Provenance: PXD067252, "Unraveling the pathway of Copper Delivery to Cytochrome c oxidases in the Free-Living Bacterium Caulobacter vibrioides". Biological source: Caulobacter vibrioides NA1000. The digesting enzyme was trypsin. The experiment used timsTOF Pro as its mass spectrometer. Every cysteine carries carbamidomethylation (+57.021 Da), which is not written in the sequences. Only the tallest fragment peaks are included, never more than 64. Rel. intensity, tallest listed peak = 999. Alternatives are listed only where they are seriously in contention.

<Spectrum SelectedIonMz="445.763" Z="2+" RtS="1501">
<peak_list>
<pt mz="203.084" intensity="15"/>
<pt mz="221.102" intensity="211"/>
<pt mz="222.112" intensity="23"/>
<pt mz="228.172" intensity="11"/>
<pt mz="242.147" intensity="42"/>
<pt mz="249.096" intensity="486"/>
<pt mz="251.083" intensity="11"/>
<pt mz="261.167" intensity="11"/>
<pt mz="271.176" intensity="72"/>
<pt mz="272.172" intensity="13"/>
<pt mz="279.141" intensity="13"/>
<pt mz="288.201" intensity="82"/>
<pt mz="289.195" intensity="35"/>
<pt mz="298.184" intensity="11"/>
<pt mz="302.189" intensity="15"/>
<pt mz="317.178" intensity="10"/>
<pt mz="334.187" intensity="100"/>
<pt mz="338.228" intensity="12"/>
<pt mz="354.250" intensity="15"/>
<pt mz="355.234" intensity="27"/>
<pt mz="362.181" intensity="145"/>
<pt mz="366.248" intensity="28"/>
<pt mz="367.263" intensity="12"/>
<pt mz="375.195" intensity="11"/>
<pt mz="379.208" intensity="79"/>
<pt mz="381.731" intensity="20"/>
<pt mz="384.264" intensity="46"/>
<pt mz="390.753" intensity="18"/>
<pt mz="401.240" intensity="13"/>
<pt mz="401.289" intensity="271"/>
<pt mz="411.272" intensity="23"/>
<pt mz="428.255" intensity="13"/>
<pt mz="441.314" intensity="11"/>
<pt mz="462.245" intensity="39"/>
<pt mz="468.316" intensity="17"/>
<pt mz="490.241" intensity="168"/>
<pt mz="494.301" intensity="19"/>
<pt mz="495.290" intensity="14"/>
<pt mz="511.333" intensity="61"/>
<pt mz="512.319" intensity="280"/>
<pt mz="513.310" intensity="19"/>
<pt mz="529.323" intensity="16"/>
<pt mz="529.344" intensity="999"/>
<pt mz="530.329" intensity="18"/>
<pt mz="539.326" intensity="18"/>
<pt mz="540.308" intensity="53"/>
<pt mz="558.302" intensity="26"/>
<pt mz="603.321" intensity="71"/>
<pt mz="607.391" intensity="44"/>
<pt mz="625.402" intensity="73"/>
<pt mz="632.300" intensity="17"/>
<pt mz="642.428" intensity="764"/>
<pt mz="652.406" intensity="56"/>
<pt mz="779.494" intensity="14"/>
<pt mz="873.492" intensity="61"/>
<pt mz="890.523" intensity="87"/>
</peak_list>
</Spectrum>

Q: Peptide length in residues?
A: The peptide is 7 residues long.

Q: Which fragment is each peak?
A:
- y_2, 288.201
- y_3, 401.289
- y_4, 529.344
- y_5, 642.428
- y_6, 779.494
- b_2, 249.096
- b_3, 362.181
- b_4, 490.241
- b_5, 603.321
- y_2-NH3, 271.176
- y_3-NH3, 384.264
- y_4-H2O, 511.333
- y_4-NH3, 512.319
- y_5-NH3, 625.402
- y_6-NH3²⁺, 381.731
- a_2, 221.102
- a_3, 334.187
- a_4, 462.245
- prec, 890.523
- internal-IQ, 242.147
- internal-IQL, 355.234
- internal-HIQ, 379.208
- internal-IQLL, 468.316

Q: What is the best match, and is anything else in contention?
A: (-18.01)-EHIQLLR 0.90

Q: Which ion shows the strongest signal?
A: m/z 529.344 is labelled y_4, which refers to the last 4 residues (QLLR), charge 1+.